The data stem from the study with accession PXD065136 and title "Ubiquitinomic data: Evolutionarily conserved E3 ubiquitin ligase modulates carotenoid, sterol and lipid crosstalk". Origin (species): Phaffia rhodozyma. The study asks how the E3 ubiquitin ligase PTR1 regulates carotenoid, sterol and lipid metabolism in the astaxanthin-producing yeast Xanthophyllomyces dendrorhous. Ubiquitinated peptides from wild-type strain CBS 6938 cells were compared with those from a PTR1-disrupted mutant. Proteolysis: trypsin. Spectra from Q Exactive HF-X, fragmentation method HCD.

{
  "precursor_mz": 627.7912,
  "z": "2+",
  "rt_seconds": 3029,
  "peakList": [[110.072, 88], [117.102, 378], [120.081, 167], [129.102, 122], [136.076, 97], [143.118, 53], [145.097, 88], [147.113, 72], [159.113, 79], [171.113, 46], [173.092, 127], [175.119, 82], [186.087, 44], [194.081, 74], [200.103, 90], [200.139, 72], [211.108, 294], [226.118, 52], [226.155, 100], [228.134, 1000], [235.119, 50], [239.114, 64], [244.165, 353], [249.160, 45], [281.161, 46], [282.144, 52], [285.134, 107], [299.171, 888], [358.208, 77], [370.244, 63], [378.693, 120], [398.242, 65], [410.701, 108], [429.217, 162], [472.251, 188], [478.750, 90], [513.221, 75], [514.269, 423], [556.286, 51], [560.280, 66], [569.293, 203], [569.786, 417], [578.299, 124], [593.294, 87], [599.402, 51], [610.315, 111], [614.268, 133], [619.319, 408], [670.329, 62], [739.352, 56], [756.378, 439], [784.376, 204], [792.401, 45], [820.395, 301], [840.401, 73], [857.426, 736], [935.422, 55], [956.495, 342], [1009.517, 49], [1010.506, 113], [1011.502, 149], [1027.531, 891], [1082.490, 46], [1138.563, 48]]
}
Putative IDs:
- TAFDPYAQADR [80%]
- none of these [20%]
Measured neutral mass: 1253.568 Da
Labelled peaks: {"120.081": "imm F", "136.076": "imm Y", "145.097": "a2", "173.092": "b2", "175.119": "y1", "410.701": "y7(2+)", "560.280": "y5", "820.395": "y7", "935.422": "y8", "1082.490": "y9"}